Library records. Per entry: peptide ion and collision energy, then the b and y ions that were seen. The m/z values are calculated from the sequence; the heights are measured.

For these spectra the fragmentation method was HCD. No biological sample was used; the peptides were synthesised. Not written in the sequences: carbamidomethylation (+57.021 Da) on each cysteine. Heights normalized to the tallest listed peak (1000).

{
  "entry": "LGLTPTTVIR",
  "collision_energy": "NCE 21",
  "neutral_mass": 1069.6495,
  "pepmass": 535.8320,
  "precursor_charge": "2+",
  "masses": [171.113, 175.119, 284.197, 288.203, 343.713, 385.245, 394.237, 450.779, 589.367, 686.420, 787.467, 900.551, 957.573],
  "heights": [40, 10, 150, 10, 130, 400, 130, 50, 20, 1000, 240, 40, 80],
  "assignment": ["b2", "y1", "b3", "y2", "y6^2", "b4", "y7^2", "y8^2", "y5", "y6", "y7", "y8", "y9"]
}

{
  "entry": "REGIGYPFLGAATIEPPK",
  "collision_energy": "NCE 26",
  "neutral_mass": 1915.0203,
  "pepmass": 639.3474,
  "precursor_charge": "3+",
  "masses": [147.113, 171.113, 244.166, 338.674, 341.218, 342.700, 378.219, 387.201, 442.248, 456.257, 460.735, 470.261, 498.790, 513.278, 517.277, 545.788, 581.306, 583.345, 616.825, 620.850, 667.349, 676.341, 684.393, 755.430, 788.412, 826.467, 883.488, 920.462, 996.572, 1033.547, 1090.568, 1143.641, 1161.605, 1232.642, 1240.694],
  "heights": [20, 20, 50, 90, 620, 10, 10, 380, 10, 20, 160, 100, 60, 90, 110, 240, 150, 130, 60, 150, 60, 860, 320, 330, 20, 180, 1000, 810, 240, 110, 70, 50, 30, 20, 30],
  "assignment": ["y1", "y3^2", "y2", "b6^2", "y3", "y6^2", "y7^2", "b7^2", "y9^2", "b4", "b8^2", "y4", "y10^2", "b5", "b9^2", "b10^2", "b11^2", "y5", "b12^2", "y12^2", "b13^2", "b6", "y6", "y7", "b15^2", "y8", "y9", "b8", "y10", "b9", "b10", "y11", "b11", "b12", "y12"]
}

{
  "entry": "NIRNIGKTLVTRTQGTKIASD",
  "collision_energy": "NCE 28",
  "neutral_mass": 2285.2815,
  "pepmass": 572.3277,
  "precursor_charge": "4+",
  "masses": [134.045, 221.077, 398.743, 449.267, 589.312, 611.362, 638.846, 668.384, 695.388, 745.912, 796.479],
  "heights": [333, 167, 167, 333, 333, 167, 1000, 500, 667, 1000, 333],
  "assignment": ["y1", "y2", "b7^2", "b8^2", "y11^2", "b5", "y12^2", "b6", "y13^2", "y14^2", "b7"]
}

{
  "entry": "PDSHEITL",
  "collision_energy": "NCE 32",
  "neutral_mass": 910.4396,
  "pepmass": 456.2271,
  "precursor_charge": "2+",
  "masses": [132.102, 213.087, 219.093, 233.150, 283.614, 300.119, 340.156, 390.680, 437.178, 566.221, 679.305, 780.352, 814.394],
  "heights": [290, 40, 40, 480, 410, 30, 140, 50, 290, 1000, 200, 30, 20],
  "assignment": ["y1", "b2", "b4^2", "y2", "b5^2", "b3", "b6^2", "b7^2", "b4", "b5", "b6", "b7", "y7"]
}

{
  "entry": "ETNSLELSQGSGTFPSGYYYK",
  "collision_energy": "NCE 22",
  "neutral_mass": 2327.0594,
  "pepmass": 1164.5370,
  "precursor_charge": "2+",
  "masses": [310.176, 473.239, 545.257, 674.299, 693.324, 787.383, 874.415, 877.409, 1002.474, 1024.477, 1059.495, 1125.525, 1146.527, 1182.547, 1269.579, 1304.596, 1326.600, 1451.665, 1454.659, 1541.691, 1654.775, 1783.817],
  "heights": [154, 192, 38, 77, 38, 154, 38, 1000, 38, 192, 38, 38, 231, 231, 154, 38, 423, 154, 115, 385, 231, 154],
  "assignment": ["y2", "y3", "b5", "b6", "y5", "b7", "b8", "y7", "b9", "y8", "b10", "y9", "b11", "y10", "y11", "b13", "y12", "b14", "y13", "y14", "y15", "y16"]
}

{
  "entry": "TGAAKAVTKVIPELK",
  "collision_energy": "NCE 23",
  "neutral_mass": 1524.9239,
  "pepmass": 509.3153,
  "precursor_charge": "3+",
  "masses": [147.113, 159.076, 230.114, 260.197, 301.151, 349.726, 350.703, 413.773, 414.751, 429.246, 464.285, 486.292, 500.283, 520.827, 549.350, 569.353, 599.376, 613.398, 633.874, 648.916, 684.435, 690.417, 698.445, 700.399, 712.945, 826.540, 828.494, 927.587, 1040.646],
  "heights": [140, 180, 110, 840, 60, 20, 20, 80, 140, 20, 300, 400, 40, 300, 50, 20, 280, 90, 1000, 220, 230, 140, 240, 130, 150, 30, 50, 20, 30],
  "assignment": ["y1", "b2", "b3", "y2", "b4", "y6^2", "b8^2", "y7^2", "b9^2", "b5", "b10^2", "y4", "b6", "b11^2", "y10^2", "b12^2", "y5", "y11^2", "b13^2", "y12^2", "y13^2", "b14^2", "y6", "b8", "y14^2", "y7", "b9", "y8", "b11"]
}

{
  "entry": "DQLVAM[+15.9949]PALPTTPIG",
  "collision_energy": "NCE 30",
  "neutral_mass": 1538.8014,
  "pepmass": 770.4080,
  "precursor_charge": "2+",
  "masses": [189.123, 244.093, 286.176, 357.177, 387.224, 456.245, 527.282, 585.324, 674.318, 698.408, 842.408, 866.498, 955.492, 1052.544],
  "heights": [60, 300, 1000, 320, 150, 130, 130, 530, 220, 60, 50, 180, 180, 40],
  "assignment": ["y2", "b2", "y3", "b3", "y4", "b4", "b5", "y6", "b6", "y7", "b8", "y9", "b9", "b10"]
}

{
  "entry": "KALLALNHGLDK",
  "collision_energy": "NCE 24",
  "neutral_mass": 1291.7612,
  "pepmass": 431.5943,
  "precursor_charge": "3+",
  "masses": [147.113, 200.139, 262.140, 285.156, 313.223, 342.177, 375.224, 398.719, 426.307, 431.269, 432.245, 434.238, 459.780, 490.780, 497.345, 516.322, 547.322, 569.304, 573.835, 582.840, 610.429, 683.347, 724.472, 796.431, 867.468, 980.552],
  "heights": [210, 60, 100, 190, 50, 110, 40, 100, 70, 70, 520, 330, 80, 440, 240, 40, 590, 240, 410, 1000, 100, 290, 100, 150, 310, 140],
  "assignment": ["y1", "b2", "y2", "y5^2", "b3", "y6^2", "y3", "y7^2", "b4", "b8^2", "y4", "y8^2", "b9^2", "y9^2", "b5", "b10^2", "y10^2", "y5", "b11^2", "y11^2", "b6", "y6", "b7", "y7", "y8", "y9"]
}

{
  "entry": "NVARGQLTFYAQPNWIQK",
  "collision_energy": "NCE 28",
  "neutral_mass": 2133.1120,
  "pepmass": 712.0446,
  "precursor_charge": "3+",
  "masses": [147.113, 214.119, 275.171, 388.255, 393.219, 420.738, 494.272, 574.335, 575.804, 611.322, 626.337, 688.378, 739.421, 785.430, 840.469, 913.489, 961.008, 984.526, 987.537, 1147.589, 1150.600, 1221.637, 1294.658, 1349.696],
  "heights": [130, 37, 74, 37, 185, 37, 93, 37, 130, 37, 111, 19, 111, 1000, 185, 111, 74, 278, 481, 130, 93, 130, 37, 93],
  "assignment": ["y1", "b2", "y2", "y3", "y6^2", "b8^2", "b9^2", "y4", "b10^2", "b11^2", "b6", "y5", "b7", "y6", "b8", "y7", "y16^2", "y8", "b9", "y9", "b10", "b11", "y10", "b12"]
}

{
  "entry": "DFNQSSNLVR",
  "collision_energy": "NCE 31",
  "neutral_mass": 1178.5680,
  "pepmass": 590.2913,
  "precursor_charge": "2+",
  "masses": [175.119, 263.103, 274.187, 377.146, 387.271, 459.244, 501.314, 505.204, 588.346, 592.236, 675.378, 803.437, 917.480],
  "heights": [230, 220, 160, 110, 70, 30, 110, 40, 460, 30, 1000, 440, 490],
  "assignment": ["y1", "b2", "y2", "b3", "y3", "y8^2", "y4", "b4", "y5", "b5", "y6", "y7", "y8"]
}

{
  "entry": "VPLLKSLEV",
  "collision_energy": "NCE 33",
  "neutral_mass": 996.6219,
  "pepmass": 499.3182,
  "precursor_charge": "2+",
  "masses": [118.086, 197.128, 247.129, 310.213, 423.297, 440.779, 447.245, 449.784, 551.392, 575.340, 638.424, 688.424, 751.508, 801.508, 880.550, 898.561],
  "heights": [220, 190, 50, 60, 40, 80, 20, 1000, 20, 240, 30, 580, 20, 430, 70, 210],
  "assignment": ["y1", "b2", "y2", "b3", "b4", "b8^2", "y4", "y8^2", "b5", "y5", "b6", "y6", "b7", "y7", "b8", "y8"]
}